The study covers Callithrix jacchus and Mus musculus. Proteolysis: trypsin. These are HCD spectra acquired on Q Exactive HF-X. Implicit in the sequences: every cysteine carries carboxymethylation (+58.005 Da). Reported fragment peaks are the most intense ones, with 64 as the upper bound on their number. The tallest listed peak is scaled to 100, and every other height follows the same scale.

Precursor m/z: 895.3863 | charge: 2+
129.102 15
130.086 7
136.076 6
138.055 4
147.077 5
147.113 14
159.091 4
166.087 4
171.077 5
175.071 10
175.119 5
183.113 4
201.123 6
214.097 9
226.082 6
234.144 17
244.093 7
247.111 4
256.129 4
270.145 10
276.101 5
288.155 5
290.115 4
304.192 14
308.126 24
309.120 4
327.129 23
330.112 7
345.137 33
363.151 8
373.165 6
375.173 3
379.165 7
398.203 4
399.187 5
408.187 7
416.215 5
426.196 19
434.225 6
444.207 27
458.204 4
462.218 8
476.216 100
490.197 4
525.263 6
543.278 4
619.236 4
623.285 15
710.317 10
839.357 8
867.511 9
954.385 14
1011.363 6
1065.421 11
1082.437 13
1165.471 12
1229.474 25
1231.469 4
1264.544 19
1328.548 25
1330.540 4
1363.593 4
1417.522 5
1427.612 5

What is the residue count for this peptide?
It contains 16 residues.

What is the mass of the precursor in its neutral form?
Evaluating 2 × (m/z − 1.00728) gives 1788.758 Da.

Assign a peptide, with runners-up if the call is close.
SSSTVVM(ox)QDESFPACK (prob. 0.99)

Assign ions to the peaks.
476.22 -> y4; 345.14 -> b4-18; 444.21 -> b5-18; 1229.47 -> y10; 1328.55 -> y11; 308.13 -> y2; 1264.54 -> y11-64; 623.29 -> y5; 129.10 -> y1-18; 147.11 -> y1; 954.39 -> y8; 1082.44 -> y9; 1065.42 -> y9-17; 710.32 -> y6; 175.07 -> b2; 270.15 -> STV-18 internal; 839.36 -> y7; 462.22 -> b5; 363.15 -> b4; 244.09 -> b3-18; 330.11 -> PAC internal; 379.17 -> y3; 130.09 -> y1-17; 201.12 -> TV internal; 434.23 -> a5; 288.16 -> STV internal; 147.08 -> a2; 1427.61 -> y12; 276.10 -> M(ox)Q internal; 290.12 -> y2-18; 183.11 -> TV-18 internal; 543.28 -> b6-18; 458.20 -> y4-18; 247.11 -> VM(ox) internal; 490.20 -> VM(ox)QD internal

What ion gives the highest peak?
Assignment for m/z 476.216: y4, i.e. the last 4 residues (PACK), charge 1+.

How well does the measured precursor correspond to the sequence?
Error in ppm: +1.9 (calculated m/z 895.3846).

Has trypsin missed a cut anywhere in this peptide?
Zero.

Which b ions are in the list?
b2, b4 and b5.